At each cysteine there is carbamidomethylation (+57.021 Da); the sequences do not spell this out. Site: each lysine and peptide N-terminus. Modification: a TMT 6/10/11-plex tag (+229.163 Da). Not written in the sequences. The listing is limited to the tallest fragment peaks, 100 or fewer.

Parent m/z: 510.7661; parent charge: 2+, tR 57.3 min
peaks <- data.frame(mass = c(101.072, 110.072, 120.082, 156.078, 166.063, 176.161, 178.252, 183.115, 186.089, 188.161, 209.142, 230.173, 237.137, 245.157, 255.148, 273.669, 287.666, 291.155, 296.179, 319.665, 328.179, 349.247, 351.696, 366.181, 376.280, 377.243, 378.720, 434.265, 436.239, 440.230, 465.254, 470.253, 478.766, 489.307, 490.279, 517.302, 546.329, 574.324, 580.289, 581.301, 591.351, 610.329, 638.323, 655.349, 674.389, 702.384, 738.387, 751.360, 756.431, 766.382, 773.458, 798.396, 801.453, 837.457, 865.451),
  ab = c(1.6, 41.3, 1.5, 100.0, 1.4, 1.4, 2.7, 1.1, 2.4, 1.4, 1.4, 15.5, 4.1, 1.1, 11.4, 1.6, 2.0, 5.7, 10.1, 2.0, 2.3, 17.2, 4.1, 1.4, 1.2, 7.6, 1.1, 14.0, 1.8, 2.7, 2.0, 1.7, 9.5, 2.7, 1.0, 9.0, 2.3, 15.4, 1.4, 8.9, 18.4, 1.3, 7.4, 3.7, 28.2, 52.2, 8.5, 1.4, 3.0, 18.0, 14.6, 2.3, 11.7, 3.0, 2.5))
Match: FGM[Oxidation]GQVH, probability 99%
Modified residues: oxidation on M3; Error: +11.3 ppm; Share of listed intensity explained: 75%; Bond coverage: 6 of 6; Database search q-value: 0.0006; From protein: Uroporphyrinogen decarboxylase (URO-D) domain-containing protein (Dhaf_0721, B8FVZ9); Position in protein: 225-231; Taxon: Desulfitobacterium hafniense; Cleavage: one end was not made by the enzyme; Order not fixed by the main ion series: none
Explained peaks:
y1 156.078
y2 255.148
y4 440.230
b1 377.243
b2 434.265
b3 581.301
b4 638.323
b5 766.382
b6 865.451
y2-H2O 237.137
y3-NH3 366.181
y6-CH4SO 580.289
b3-CH4SO 517.302
b4-CH4SO 574.324
b5-CH4SO 702.384
b6-CH4SO 801.453
a1 349.247
a4 610.329
a5 738.387
a6 837.457
precursor-CH4SO++ 478.766
int. GQ 186.089
Q immonium 101.072
H immonium 110.072
F immonium 120.082
intact tag 230.173

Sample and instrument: Species of origin: Desulfitobacterium hafniense DCB-2. Recorded for this sample: strain: DCB-2; material: cells; extract: OFF-Gel peptide fraction; fraction: 11. The digest was prepared with trypsin. Spectra from Orbitrap Fusion Lumos, fragmentation method HCD.